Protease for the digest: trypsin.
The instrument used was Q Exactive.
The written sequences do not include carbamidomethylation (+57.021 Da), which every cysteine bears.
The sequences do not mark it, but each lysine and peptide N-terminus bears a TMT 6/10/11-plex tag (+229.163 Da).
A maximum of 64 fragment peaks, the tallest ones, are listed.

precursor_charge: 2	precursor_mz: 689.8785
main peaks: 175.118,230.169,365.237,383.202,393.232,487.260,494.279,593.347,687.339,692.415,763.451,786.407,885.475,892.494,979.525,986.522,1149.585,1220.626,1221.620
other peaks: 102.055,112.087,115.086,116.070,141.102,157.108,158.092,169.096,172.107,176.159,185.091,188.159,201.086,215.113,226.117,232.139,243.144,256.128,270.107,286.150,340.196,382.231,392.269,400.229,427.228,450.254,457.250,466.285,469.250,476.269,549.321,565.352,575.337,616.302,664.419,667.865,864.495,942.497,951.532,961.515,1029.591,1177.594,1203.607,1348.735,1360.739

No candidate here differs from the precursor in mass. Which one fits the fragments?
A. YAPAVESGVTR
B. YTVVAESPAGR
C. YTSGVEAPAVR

Choice B, YTVVAESPAGR. Compare the matched b and y ions: 3 for A, 16 for B and 5 for C.

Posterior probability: 0.99
Fragment assignments: 102.055 imm E | 112.087 imm R-NH3 | 141.102 internal PA-CO | 157.108 y1-H2O | 158.092 y1-NH3 | 169.096 internal PA | 175.118 y1 | 185.091 internal SP | 201.086 internal AE | 215.113 y2-NH3 | 226.117 internal PAG | 230.169 intact tag | 232.139 y2 | 256.128 internal SPA | 286.150 y3-NH3 | 365.237 a1 | 383.202 y4-NH3 | 393.232 b1 | 400.229 y4 | 466.285 a2 | 469.250 y5-H2O | 476.269 b2-H2O | 487.260 y5 | 494.279 b2 | 565.352 a3 | 575.337 b3-H2O | 593.347 b3 | 616.302 y6 | 664.419 a4 | 687.339 y7 | 692.415 b4 | 763.451 b5 | 786.407 y8 | 864.495 a6 | 885.475 y9 | 892.494 b6 | 951.532 a7 | 961.515 b7-H2O | 979.525 b7 | 986.522 y10